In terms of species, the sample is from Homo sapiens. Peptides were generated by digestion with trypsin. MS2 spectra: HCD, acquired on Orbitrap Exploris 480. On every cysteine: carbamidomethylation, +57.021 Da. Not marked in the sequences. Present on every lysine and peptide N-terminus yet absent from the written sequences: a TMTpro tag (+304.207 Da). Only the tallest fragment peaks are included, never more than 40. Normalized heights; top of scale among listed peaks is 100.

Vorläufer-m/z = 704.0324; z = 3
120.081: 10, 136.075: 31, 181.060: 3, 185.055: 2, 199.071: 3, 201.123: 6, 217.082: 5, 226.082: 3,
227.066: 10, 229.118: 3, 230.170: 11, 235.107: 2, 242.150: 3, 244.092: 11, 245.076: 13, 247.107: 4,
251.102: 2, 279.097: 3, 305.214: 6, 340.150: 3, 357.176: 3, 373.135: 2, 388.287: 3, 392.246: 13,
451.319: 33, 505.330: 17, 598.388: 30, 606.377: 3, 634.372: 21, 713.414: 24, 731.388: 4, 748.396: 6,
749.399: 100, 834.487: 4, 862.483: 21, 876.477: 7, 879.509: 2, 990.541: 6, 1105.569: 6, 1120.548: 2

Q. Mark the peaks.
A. 451.319: y1+ +K | 598.388: y2+ +F | 713.414: y3+ +D | 876.477: y4+ +Y | 1120.548: y6+ +DE | 392.246: b1+ +S | 505.330: b2+ +L | 634.372: b3+ +E | 749.399: b4+ +D | 862.483: b5+ +L | 990.541: b6+ +Q | 1105.569: b7+ +D | 731.388: b4-H2O+ | 606.377: a3+ | 834.487: a5+ | 201.123: int. DL-CO | 217.082: int. ED-CO | 227.066: int. ED-H2O | 229.118: int. DL | 242.150: int. LQ | 244.092: int. QD | 245.076: int. ED | 251.102: int. YD-CO | 279.097: int. YD | 357.176: int. DLQ | 373.135: int. QDE | 120.081: Imm-F | 136.075: Imm-Y | 305.214: cleaved tag

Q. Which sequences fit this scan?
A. {"SLEDLQDEYDFK": "99%"}

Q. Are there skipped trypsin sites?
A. Zero.

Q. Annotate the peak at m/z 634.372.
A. For m/z 634.372, the assignment is b3+: the first 3 residues (SLE), charge 1+.

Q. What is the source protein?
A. Signal transducer and activator of transcription 1-alpha/beta (STAT1, P42224), residues 162 to 173.

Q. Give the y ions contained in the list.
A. y1, y2, y3, y4 and y6.